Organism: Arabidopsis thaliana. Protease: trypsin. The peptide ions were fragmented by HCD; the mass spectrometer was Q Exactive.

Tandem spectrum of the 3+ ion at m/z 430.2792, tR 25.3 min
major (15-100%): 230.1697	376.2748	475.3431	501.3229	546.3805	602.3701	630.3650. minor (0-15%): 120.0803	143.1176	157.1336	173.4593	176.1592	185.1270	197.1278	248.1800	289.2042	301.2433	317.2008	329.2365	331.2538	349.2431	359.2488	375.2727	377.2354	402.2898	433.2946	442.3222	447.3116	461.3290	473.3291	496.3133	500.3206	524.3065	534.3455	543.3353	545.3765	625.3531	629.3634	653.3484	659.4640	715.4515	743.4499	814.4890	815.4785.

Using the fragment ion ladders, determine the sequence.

The precursor ion (m/z 430.2792, charge 3+) has a neutral mass of 1287.816 Da.

y series, C-terminal residue first, counted from water plus a proton (19.018):
y1 376.2748: +357.2570 = K(+229.16)
y2 475.3431: +99.0683 = V
y3 546.3805: +71.0374 = A
y4 659.4640: +113.0835 = L/I
What is left from the last y ion to MH+: 629.36 = a gap, left open

The b series is read from the N-terminus and starts from a proton (1.007):
b1 317.2008: +316.1935 = S with the terminal +229.16
b3 501.3229: +184.1221 = a gap that may be A + L/I (this step gives no order)
b4 630.3650: +129.0421 = E
b5 743.4499: +113.0849 = L/I
b6 814.4890: +71.0391 = A
From the final b ion to the whole peptide (MH+ minus water): 456.32 = a gap that may be K(+229.16) + V (this step gives no order)

These steps get as far as (tmt)-S<184.1221>ELAVK(tmt), leaving the gaps open. L is written for L/I.

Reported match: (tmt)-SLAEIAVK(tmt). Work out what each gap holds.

LA weighs 184.121, for the gap of 184.1221.
Whole peptide: calculated 1287.817 Da, measured 1287.816.

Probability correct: 0.99
Fragment ions: 157.1336: int LA-CO | 185.1270: int LA | 230.1697: intact tag | 289.2042: a1+ | 317.2008: b1+ | 359.2488: y1-NH3+ | 376.2748: y1+ | 402.2898: a2+ | 473.3291: a3+ | 475.3431: y2+ | 501.3229: b3+ | 546.3805: y3+ | 602.3701: a4+ | 630.3650: b4+ | 659.4640: y4+ | 715.4515: a5+ | 743.4499: b5+ | 814.4890: b6+